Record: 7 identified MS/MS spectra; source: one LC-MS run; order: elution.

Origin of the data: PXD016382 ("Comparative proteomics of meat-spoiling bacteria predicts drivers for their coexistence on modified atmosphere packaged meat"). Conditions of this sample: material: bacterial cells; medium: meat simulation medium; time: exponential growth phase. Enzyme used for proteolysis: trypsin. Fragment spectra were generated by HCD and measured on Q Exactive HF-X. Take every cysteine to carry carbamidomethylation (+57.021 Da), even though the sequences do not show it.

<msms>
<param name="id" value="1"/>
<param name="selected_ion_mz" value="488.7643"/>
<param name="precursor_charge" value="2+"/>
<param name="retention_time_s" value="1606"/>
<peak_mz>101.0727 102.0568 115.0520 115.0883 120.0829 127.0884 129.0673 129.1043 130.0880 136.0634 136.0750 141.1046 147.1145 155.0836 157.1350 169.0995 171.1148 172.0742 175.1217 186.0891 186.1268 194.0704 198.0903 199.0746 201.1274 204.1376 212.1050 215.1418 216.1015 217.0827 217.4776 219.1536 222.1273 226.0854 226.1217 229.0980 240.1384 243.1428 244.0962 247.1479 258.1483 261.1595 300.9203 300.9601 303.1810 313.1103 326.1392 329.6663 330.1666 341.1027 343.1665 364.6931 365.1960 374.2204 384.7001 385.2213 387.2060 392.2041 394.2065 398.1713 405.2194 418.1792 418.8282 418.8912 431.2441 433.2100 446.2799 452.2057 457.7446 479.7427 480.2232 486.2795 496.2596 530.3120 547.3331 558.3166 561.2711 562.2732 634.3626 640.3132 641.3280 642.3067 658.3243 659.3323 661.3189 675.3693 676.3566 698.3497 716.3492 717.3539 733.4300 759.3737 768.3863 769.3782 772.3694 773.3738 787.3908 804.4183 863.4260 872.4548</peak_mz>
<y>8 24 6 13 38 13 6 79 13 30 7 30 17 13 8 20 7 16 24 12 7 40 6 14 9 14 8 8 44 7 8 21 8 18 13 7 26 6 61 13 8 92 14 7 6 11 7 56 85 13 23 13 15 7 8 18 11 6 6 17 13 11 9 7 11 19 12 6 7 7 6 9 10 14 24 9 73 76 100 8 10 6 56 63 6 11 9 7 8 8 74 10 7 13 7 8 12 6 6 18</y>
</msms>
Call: NEVSTATVR
Match probability: 0.95
PTMs: none
Molecular formula: C39H69N13O16
Precursor error: +15.9 ppm
Peak labels: y6 (634.36), y7 (733.43), b2 (244.10), a2 (216.10), immonium E (102.06), y5 (547.33), y1 (175.12), b3 (343.17), b2-H2O (226.09), y4 (446.28), b3-NH3 (326.14)
Looks chimeric with: EKFVANGGPAGGDGGK (3+), giving y1 (147.11), y2 (204.14), b2 (258.15), y3 (261.16), b3 (405.22), y5 (433.21), y7 (561.27), y8 (658.32), y10 (772.37)

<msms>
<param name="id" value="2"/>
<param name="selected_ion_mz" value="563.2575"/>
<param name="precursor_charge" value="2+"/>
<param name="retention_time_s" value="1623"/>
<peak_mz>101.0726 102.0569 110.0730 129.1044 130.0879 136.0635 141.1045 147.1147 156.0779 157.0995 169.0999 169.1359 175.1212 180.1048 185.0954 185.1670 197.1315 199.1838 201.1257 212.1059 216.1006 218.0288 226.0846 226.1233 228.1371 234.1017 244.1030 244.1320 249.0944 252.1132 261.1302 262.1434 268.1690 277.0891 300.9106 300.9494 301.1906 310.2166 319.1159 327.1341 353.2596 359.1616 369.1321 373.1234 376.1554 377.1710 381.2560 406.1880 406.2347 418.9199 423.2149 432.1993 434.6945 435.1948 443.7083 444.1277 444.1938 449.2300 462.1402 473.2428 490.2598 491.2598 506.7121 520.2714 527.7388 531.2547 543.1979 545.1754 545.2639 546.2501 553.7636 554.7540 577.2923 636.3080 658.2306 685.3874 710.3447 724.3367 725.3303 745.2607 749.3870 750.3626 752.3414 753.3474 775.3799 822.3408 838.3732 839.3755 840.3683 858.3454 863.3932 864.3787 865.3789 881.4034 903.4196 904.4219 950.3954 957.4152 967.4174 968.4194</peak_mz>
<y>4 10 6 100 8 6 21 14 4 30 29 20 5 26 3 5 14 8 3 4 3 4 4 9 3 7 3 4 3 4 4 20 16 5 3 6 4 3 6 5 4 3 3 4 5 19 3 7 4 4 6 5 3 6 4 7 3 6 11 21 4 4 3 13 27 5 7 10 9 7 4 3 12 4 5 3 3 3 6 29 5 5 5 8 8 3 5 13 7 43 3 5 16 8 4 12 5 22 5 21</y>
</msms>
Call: LM[Oxidation]DNYPNDK
Match probability: 0.90
PTMs: oxidation on M2
Molecular formula: C47H72N12O18S
Precursor error: +17.4 ppm
Peak labels: y1-H2O (129.10), y4 (473.24), y2 (262.14), y7 (865.38), b2-CH4SO (197.13), y1 (147.11), y1-NH3 (130.09), parent-CH4SO^2 (531.25), b3 (376.16), y5 (636.31), y2-H2O (244.13), b2 (261.13), y8^2 (506.71), y3-NH3 (359.16)

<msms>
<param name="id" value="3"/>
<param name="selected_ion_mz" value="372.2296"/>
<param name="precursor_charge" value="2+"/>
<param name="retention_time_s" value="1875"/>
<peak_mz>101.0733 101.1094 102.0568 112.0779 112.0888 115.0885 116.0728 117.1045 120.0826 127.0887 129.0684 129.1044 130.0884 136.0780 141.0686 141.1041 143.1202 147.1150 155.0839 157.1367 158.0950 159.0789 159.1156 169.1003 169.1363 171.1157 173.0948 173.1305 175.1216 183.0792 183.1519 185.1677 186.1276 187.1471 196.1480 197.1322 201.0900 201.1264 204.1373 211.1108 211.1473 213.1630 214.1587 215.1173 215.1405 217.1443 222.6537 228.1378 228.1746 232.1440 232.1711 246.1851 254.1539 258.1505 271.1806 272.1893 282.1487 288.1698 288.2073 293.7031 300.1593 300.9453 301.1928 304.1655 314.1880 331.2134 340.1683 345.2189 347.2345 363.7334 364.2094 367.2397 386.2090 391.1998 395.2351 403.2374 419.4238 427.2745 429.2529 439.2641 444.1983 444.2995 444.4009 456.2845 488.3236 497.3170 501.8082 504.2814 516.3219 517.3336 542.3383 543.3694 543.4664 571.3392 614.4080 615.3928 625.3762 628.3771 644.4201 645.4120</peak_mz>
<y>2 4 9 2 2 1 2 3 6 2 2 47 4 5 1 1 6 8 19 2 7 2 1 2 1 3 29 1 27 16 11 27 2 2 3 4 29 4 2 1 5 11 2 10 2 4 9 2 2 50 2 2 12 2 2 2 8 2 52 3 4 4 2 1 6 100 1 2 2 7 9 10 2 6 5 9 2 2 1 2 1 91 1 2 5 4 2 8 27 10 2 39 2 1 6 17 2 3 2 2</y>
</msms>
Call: EAVIVGR
Match probability: 0.99
PTMs: none
Molecular formula: C32H58N10O10
Precursor error: +14.7 ppm
Peak labels: y3 (331.21), y4 (444.30), y2 (232.14), y5 (543.37), a2 (173.09), b2 (201.09), VI-CO internal (185.17), y1 (175.12), b2-H2O (183.08), VI internal (213.16), y2-NH3 (215.12), y4^2 (222.65), a1 (102.06), b3-H2O (282.15), y1-NH3 (158.10), y3-NH3 (314.19), AV-CO internal (143.12), y6 (614.41), b4-H2O (395.24), b3 (300.16), AV internal (171.12), immonium R-NH3 (112.09), y4-NH3 (427.27), y5^2 (272.19)

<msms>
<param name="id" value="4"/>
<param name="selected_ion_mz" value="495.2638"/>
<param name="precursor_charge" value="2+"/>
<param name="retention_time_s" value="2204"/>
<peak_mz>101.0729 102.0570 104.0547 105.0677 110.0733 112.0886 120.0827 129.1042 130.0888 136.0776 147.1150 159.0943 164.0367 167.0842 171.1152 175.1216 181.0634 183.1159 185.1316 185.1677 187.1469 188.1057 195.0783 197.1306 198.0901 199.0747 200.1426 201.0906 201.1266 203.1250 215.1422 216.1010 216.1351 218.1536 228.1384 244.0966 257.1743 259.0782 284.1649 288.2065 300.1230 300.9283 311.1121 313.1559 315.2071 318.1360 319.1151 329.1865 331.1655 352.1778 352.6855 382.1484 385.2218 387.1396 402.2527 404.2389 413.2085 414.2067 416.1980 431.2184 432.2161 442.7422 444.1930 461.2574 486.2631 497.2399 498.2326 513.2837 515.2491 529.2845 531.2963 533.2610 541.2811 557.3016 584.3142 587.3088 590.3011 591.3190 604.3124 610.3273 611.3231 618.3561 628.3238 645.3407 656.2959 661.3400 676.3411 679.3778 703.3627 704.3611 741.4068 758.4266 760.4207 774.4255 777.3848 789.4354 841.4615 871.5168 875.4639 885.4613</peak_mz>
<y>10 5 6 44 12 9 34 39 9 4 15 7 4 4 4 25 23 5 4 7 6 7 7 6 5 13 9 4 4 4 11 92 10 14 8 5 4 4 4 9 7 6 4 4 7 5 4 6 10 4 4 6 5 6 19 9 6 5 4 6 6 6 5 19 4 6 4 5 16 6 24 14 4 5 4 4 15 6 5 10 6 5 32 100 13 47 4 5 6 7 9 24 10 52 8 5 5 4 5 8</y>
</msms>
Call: SQIAEGWAK
Match probability: 0.99
PTMs: none
Molecular formula: C44H68N12O14
Precursor error: +15.4 ppm
Peak labels: b2 (216.10), y7 (774.43), y6 (661.34), y1-H2O (129.10), y4 (461.26), y1 (147.12), y5 (590.30), y2 (218.15), b2-NH3 (199.07), immonium Q (101.07), y2-H2O (200.14), y1-NH3 (130.09), y3 (404.24), y8-NH3 (885.46), a2 (188.11), immonium W (159.09), b3 (329.19), y8-H2O^2 (442.74), b2-H2O (198.09), immonium E (102.06), AEGW internal (444.19), y2-NH3 (201.13), parent-H2O^2 (486.26)

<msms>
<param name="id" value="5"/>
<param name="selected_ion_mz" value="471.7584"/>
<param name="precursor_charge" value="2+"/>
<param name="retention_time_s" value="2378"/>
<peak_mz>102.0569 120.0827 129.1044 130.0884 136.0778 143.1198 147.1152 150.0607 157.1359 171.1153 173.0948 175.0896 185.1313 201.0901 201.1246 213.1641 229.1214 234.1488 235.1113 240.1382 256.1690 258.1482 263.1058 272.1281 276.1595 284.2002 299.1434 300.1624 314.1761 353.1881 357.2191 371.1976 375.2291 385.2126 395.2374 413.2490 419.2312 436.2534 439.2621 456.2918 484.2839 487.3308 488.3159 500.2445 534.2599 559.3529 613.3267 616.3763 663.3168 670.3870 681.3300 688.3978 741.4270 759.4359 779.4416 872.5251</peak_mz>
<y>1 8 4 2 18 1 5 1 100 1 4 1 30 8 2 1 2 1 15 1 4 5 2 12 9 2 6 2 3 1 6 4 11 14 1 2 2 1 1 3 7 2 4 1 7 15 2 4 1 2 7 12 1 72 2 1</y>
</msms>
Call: YYEIQVK
Match probability: 0.90
PTMs: none
Molecular formula: C45H67N9O13
Precursor error: +17.4 ppm
Peak labels: immonium Y (136.08), a2 (299.14), y3-NH3 (357.22), y1 (147.12), y5 (616.38), y6 (779.44), y1-NH3 (130.09), y4 (487.33)

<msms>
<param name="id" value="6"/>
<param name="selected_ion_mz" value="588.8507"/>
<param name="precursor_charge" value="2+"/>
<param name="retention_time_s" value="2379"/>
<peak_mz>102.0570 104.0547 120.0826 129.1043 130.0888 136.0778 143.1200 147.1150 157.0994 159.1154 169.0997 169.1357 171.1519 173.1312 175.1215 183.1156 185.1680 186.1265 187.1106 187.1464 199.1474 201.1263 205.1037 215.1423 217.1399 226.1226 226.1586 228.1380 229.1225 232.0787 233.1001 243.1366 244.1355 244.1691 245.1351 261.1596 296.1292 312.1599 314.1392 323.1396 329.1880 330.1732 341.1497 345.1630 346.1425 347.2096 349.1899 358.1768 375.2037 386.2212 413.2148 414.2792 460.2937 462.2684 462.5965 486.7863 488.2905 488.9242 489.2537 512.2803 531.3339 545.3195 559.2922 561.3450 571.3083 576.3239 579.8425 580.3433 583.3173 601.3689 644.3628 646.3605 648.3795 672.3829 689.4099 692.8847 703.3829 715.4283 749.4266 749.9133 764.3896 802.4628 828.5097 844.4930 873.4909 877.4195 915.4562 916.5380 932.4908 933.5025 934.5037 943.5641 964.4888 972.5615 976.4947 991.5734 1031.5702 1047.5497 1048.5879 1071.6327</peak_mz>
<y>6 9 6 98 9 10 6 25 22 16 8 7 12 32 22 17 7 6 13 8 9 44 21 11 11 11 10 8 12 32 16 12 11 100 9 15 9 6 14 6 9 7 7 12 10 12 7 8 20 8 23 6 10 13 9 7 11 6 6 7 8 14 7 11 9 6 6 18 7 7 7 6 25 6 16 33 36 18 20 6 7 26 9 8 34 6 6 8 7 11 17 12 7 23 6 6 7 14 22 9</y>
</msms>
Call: KGYINLINNK
Match probability: 0.99
PTMs: none
Molecular formula: C53H89N15O15
Precursor error: +17.5 ppm
Peak labels: y1-H2O (129.10), y1 (147.12), y9 (1048.59), y3 (375.20), parent-NH3^2 (580.34), y6 (715.43), b6 (689.41), y2 (261.16), y4 (488.29), y2-NH3 (244.14), immonium Y (136.08), y1-NH3 (130.09), y7 (828.51), y3-NH3 (358.18), b8 (916.54), b2-NH3 (169.10), y9-NH3 (1031.57), b5-NH3 (559.29), b3 (349.19), y5 (601.37), y8 (991.57), b2 (186.13), parent-H2O^2 (579.84), b5 (576.32), b6-NH3 (672.38)

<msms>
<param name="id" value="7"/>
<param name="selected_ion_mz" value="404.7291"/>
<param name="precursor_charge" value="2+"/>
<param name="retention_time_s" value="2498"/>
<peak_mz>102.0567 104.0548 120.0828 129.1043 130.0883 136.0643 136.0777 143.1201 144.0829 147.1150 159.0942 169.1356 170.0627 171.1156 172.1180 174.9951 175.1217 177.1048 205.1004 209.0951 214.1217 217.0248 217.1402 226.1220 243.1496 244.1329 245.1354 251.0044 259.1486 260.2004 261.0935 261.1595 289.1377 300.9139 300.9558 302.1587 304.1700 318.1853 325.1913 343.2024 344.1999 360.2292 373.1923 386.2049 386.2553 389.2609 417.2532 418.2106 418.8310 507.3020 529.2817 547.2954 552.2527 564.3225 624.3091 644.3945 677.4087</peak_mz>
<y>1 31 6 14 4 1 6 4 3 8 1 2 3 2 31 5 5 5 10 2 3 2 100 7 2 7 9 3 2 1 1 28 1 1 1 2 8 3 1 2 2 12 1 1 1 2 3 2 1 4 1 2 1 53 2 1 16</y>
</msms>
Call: MIGFVNK
Match probability: 0.99
PTMs: none
Molecular formula: C37H61N9O9S
Precursor error: +15.3 ppm
Peak labels: a2 (217.14), y5 (564.32), immonium M (104.05), y2 (261.16), y6 (677.41), y1-H2O (129.10), y3 (360.23), GF internal (205.10), b2 (245.14), GFV internal (304.17), y1 (147.12), y2-NH3 (244.13), immonium F (120.08), GF-CO internal (177.10), y1-NH3 (130.09), y4 (507.30), IG-CO internal (143.12), VN internal (214.12), IGF internal (318.19), IGFV internal (417.25), y2-H2O (243.15), y3-NH3 (343.20), y5-NH3 (547.30), b3 (302.16), IG internal (171.12)